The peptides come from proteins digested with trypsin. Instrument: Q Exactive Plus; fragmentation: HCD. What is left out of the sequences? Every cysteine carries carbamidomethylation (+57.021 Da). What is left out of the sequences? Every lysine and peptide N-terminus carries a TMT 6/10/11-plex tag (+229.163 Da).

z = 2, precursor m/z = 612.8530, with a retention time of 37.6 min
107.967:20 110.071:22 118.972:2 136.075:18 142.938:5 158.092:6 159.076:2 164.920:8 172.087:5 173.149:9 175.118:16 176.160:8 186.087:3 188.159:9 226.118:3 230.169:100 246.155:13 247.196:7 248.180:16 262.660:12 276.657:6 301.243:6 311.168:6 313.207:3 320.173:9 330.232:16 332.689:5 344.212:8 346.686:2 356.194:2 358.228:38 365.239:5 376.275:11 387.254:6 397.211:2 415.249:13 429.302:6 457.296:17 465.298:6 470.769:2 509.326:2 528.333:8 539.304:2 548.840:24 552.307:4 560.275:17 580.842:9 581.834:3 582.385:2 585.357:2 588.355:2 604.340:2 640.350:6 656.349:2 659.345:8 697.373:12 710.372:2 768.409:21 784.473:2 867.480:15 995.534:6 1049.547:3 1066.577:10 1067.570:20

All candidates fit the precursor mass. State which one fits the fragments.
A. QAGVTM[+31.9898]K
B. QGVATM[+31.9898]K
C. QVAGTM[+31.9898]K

C (QVAGTM[+31.9898]K). The b and y ions that match come to 6 for A, 8 for B and 10 for C.

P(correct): 90%
Interpreted peaks: y1 at 376.275 | y2 at 539.304 | y3 at 640.350 | y4 at 697.373 | y5 at 768.409 | y6 at 867.480 | b1 at 358.228 | b2 at 457.296 | b3 at 528.333 | b4 at 585.357 | a1 at 330.232 | a2 at 429.302 | prec-NH3++ at 604.340 | intact tag at 230.169